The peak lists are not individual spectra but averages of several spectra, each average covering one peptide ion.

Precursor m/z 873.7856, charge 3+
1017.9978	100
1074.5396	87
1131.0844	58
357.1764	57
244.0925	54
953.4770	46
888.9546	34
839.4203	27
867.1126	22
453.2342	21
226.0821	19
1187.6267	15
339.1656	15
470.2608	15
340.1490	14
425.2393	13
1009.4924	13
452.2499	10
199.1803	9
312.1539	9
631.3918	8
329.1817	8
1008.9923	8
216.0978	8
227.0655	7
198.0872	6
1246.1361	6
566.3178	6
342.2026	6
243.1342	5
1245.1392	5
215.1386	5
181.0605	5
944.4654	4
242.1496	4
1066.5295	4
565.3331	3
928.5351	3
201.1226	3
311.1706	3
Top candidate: QDILLEEVCAWATCVTGRPVLFR (toss-up, 60%) / something else (toss-up, 40%)
Interpreted peaks:
1017.9978	100 = none
1074.5396	87 = none
1131.0844	58 = none
357.1764	57 = b(3)
244.0925	54 = b(2)
953.4770	46 = none
888.9546	34 = none
839.4203	27 = none
867.1126	22 = none
453.2342	21 = b(4)-NH3
226.0821	19 = b(2)-H2O
1187.6267	15 = none
339.1656	15 = b(3)-H2O
470.2608	15 = b(4)
340.1490	14 = b(3)-NH3
425.2393	13 = none
1009.4924	13 = none
452.2499	10 = b(4)-H2O
199.1803	9 = none
312.1539	9 = none
631.3918	8 = y(5)
329.1817	8 = a(3)
1008.9923	8 = none
216.0978	8 = a(2)
227.0655	7 = b(2)-NH3
198.0872	6 = none
1246.1361	6 = y(22)++
566.3178	6 = b(5)-NH3
342.2026	6 = internal-DIL
243.1342	5 = none
1245.1392	5 = none
215.1386	5 = none
181.0605	5 = none
944.4654	4 = none
242.1496	4 = none
1066.5295	4 = none
565.3331	3 = b(5)-H2O
928.5351	3 = y(8)-NH3
201.1226	3 = none
311.1706	3 = none

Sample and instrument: Sample source (organism): Escherichia coli. Fragmented by HCD.